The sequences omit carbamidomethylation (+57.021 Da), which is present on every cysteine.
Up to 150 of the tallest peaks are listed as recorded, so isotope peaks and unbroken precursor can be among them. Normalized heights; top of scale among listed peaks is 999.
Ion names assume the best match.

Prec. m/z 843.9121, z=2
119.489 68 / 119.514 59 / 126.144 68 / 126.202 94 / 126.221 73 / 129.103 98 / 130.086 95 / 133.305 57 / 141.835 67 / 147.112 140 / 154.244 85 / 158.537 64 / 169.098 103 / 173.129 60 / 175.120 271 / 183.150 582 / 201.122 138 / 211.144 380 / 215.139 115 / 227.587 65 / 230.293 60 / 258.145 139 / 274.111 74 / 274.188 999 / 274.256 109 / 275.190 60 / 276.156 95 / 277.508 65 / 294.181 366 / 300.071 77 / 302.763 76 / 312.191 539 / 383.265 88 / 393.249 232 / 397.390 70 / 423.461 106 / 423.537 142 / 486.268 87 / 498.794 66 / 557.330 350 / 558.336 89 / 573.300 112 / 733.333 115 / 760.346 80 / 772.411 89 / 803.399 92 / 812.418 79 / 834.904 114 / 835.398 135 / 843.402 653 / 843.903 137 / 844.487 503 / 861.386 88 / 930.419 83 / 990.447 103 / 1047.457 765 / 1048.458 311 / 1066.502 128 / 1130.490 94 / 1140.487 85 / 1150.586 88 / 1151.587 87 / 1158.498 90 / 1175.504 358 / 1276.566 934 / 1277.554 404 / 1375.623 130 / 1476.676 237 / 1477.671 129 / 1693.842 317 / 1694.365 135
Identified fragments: 175.12 = y_1, 274.19 = y_2, 486.27 = y_4, 573.30 = y_5, 733.33 = y_6, 861.39 = y_7, 990.45 = y_8, 1047.46 = y_9, 1175.50 = y_10, 1276.57 = y_11, 1375.62 = y_12, 1476.68 = y_13, 211.14 = b_2, 312.19 = b_3, 1158.50 = y_10-NH3, 294.18 = b_3-H2O, 393.25 = b_4-H2O, 183.15 = a_2, 834.90 = precursor-H2O 2+, 835.40 = precursor-NH3 2+, 173.13 = int. TV-CO, 201.12 = int. TV, 215.14 = int. LT, 275.19 = y_2 iso1, 1048.46 = y_9 iso1, 1477.67 = y_13 iso1
Interpretation: PLTVTQGEQCSPDVR
P(correct): 0.99
Mods: only the fixed ones
Precursor error: +3.2 ppm
Intensity explained: 56%
Backbone bonds with an ion: 12 of 14
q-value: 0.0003
Protein: Without children, isoform B (woc, A8JRE3)
Protein positions: 1136-1150
Taxon: Drosophila melanogaster
Residues the ladder does not order: P1-L2, P12-D13

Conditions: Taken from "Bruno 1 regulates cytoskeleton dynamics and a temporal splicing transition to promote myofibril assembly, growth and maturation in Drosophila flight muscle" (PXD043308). Taxonomy: Drosophila melanogaster. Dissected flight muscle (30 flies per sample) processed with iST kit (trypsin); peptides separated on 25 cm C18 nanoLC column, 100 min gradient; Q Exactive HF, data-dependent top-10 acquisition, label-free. The sample: material: flight muscle. Enzyme: trypsin. Mass spectrometer: Q Exactive HF. Fragmentation method: HCD.